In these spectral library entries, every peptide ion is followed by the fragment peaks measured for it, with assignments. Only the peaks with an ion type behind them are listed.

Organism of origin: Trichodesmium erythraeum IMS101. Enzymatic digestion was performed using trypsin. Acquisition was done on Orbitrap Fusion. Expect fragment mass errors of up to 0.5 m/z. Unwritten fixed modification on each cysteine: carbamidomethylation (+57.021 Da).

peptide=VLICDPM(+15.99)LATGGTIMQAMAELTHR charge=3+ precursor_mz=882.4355
BEGIN PEAKS
185.1=85 (a2)
213.1=57 (b2)
312.1=25 (y2)
413.2=53 (y3)
429.1=37 (y7^2)
526.3=39 (y4)
601.2=35 (b5)
655.3=28 (y5)
726.3=56 (y6)
857.3=69 (y7)
858.4=45 (y7+i)
928.3=98 (y8)
965.5=25 (y18-H2O^2)
1023.3=100 (y19^2)
1056.3=52 (y9)
1057.5=28 (y9+i)
1187.5=82 (y10 or b11)
1515.6=39 (y14)
1616.7=43 (y15)
1617.6=44 (y15+i)
END PEAKS
Assignment confidence: very likely, 95%

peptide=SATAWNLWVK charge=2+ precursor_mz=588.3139
BEGIN PEAKS
131.0=57 (a2)
147.0=35 (y1)
228.1=19 (y2-H2O)
242.1=71 (b3-H2O)
246.1=29 (y2)
260.0=21 (b3)
313.0=14 (b4-H2O)
414.2=72 (y3-H2O)
432.2=96 (y3)
433.2=16 (y3+i)
545.2=38 (y4)
659.2=34 (y5)
727.3=14 (b7-NH3)
845.3=100 (y6)
846.3=68 (y6+i)
916.4=32 (y7)
917.4=15 (y7+i)
1017.5=21 (y8)
1018.4=16 (y8+i)
END PEAKS
Assignment confidence: near certain, 99%

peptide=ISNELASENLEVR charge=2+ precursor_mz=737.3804
BEGIN PEAKS
175.1=38 (y1)
274.0=35 (y2)
630.4=52 (y5)
846.3=100 (y7)
847.3=57 (y7+i)
917.4=96 (y8)
918.3=52 (y8+i)
1030.4=58 (y9)
END PEAKS
Assignment confidence: near certain, 99%

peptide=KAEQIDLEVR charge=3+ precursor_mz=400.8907
BEGIN PEAKS
158.1=13 (y1-NH3)
175.0=48 (y1)
183.1=16 (b2-NH3)
200.1=14 (b2)
229.1=16 (b4^2)
257.1=15 (y2-NH3)
274.1=100 (y2)
311.1=18 (b3-H2O)
329.1=21 (b3)
385.2=12 (y3-H2O)
395.1=24 (parent-H2O^3)
403.1=56 (y3)
404.2=17 (y3+i)
439.1=16 (b4-H2O)
440.2=43 (b4-NH3)
441.1=14 (b4-NH3+i)
457.2=28 (b4)
458.2=12 (b4+i)
516.3=70 (y4)
517.3=22 (y4+i)
570.2=7 (b5)
614.3=10 (y5-NH3)
631.3=56 (y5)
632.3=28 (y5+i)
685.3=13 (b6)
686.3=7 (b6+i)
END PEAKS
Assignment confidence: near certain, 99%